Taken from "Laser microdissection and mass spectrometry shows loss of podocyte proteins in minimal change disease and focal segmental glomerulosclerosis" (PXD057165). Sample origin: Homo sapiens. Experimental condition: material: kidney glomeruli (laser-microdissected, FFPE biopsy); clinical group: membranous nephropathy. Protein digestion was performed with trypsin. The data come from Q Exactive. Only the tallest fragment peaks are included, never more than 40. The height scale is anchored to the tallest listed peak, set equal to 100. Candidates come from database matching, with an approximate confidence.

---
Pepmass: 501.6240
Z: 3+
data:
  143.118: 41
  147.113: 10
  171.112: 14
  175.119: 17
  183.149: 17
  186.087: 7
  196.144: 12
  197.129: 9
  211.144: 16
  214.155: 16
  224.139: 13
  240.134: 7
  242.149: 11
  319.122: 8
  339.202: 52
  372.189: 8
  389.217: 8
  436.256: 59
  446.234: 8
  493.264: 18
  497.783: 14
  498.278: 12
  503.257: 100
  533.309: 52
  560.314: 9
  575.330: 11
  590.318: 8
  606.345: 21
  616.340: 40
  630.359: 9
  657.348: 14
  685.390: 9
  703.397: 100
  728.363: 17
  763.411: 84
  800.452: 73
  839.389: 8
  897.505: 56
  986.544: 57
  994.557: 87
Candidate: AVPLQPPPPLTSASK, probability 0.90
Chemical formula: C69H115N17O20
Calculated mass: 1501.8504 Da
Backbone bonds with an ion: 6 of 14
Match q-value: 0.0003
Precursor neutral mass: 1501.850 Da
Fragment ions: y1 = 147.11; y5 = 493.26; y6 = 606.35; y7 = 703.40; y10 = 994.56; y10 2+ = 497.78; b2 = 171.11; a2 = 143.12; internal PLQ = 339.20; internal PPPP = 389.22; internal PLQP = 436.26; internal PLQPP = 533.31; internal PLQPPP = 630.36